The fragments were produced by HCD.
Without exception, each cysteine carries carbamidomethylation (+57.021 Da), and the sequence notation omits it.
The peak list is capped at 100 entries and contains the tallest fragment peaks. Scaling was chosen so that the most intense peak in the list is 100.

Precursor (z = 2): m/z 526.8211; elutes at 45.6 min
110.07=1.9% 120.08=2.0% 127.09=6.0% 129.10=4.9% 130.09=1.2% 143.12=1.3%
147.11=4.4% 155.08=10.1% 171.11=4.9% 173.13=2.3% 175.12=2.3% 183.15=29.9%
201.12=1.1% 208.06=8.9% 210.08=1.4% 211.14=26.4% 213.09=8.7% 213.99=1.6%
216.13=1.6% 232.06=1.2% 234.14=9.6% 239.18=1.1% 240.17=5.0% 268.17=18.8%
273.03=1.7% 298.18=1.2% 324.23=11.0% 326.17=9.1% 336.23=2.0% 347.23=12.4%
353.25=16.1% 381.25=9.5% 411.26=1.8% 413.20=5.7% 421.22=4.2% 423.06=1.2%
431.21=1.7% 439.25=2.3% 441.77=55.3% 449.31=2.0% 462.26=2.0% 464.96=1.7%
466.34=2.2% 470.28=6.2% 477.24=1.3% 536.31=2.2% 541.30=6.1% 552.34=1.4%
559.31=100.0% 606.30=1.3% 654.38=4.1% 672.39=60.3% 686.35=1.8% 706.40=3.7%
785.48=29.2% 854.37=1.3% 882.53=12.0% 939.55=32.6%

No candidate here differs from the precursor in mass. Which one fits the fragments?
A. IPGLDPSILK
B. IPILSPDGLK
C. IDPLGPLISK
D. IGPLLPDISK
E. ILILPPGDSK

It's D: IGPLLPDISK. Per candidate, the matched b and y ions number 8 for A, 5 for B, 8 for C, 14 for D and 4 for E.

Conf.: secure
Interpreted peaks: 147.11: y1, 234.14: y2, 347.23: y3, 462.26: y4, 559.31: y5, 672.39: y6, 785.48: y7, 882.53: y8, 441.77: y8^2+, 939.55: y9, 470.28: y9^2+, 171.11: b2, 268.17: b3, 381.25: b4, 129.10: y1-H2O, 130.09: y1-NH3, 216.13: y2-H2O, 541.30: y5-H2O, 654.38: y6-H2O, 143.12: a2, 240.17: a3, 353.25: a4, 127.09: internal-GP-CO, 155.08: internal-GP, 173.13: internal-IS-CO, 183.15: internal-PL-CO, 201.12: internal-IS, 211.14: internal-PL, 213.09: internal-PD, 324.23: internal-PLL, 326.17: internal-LPD, 413.20: internal-PDIS, 439.25: internal-LLPD, 536.31: internal-PLLPD